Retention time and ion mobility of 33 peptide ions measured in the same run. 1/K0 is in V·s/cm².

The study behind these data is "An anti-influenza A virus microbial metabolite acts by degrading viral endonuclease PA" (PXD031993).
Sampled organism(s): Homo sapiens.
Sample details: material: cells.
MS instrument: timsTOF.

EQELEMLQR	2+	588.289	33.5	0.911
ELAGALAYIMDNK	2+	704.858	71.5	1.002
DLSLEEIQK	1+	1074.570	39.8	1.261
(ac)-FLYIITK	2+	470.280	73.4	0.860
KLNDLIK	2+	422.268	19.0	0.800
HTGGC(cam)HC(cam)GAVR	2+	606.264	0.4	0.900
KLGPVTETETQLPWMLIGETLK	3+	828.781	83.5	0.975
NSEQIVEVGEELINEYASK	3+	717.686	51.0	0.935
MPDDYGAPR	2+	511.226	16.1	0.853
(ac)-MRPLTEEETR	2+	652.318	15.6	0.955
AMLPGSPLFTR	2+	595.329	57.5	0.916
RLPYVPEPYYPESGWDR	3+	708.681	57.3	0.918
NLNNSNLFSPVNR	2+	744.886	42.1	0.997
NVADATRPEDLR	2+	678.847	15.6	1.002
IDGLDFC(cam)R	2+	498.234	40.2	0.838
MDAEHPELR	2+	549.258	13.4	0.892
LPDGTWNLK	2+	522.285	40.5	0.859
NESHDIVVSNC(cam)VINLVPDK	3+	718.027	55.5	0.875
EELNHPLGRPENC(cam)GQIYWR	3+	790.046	34.5	0.931
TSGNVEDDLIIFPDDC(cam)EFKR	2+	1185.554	64.1	1.272
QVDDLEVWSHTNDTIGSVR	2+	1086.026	51.5	1.238
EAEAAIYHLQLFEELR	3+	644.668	72.0	0.905
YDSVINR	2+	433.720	14.1	0.782
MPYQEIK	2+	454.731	19.9	0.824
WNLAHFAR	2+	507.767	51.2	0.832
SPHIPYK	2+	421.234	11.5	0.820
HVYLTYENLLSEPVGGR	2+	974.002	58.3	1.177
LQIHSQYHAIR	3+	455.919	14.1	0.797
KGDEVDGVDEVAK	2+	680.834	14.2	1.002
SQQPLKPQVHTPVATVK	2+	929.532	20.8	1.154
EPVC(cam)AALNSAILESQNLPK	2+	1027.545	67.5	1.214
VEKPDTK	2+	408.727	4.1	0.787
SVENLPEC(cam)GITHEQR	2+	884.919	23.3	1.117